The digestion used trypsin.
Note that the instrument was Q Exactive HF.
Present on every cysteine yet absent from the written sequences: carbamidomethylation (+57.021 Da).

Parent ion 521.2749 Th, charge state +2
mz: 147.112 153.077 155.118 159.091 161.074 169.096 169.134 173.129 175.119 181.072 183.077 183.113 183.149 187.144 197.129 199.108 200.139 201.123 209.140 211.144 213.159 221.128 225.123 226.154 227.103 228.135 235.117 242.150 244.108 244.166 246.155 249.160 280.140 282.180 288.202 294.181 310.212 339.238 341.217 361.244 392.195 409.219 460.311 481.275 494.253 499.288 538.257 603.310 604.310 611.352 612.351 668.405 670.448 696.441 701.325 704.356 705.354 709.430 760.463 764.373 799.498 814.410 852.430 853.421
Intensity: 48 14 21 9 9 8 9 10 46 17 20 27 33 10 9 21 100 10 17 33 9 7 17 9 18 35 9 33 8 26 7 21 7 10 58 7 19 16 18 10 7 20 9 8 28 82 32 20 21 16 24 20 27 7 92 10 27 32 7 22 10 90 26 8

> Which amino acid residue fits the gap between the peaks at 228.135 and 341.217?
Gap 113.082: leucine or isoleucine (L/I), residue mass 113.084.

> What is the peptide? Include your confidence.
NLLYEYAR
Estimated probability: 0.99

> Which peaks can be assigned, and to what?
ion	m/z
y1	175.119
y2	246.155
y3	409.219
y4	538.257
y5	701.325
y6	814.410
b2	228.135
b3	341.217
y3-NH3	392.195
a2	200.139

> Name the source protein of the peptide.
Serine--tRNA ligase, mitochondrial (SARS2, Q9NP81), residues 42 to 49.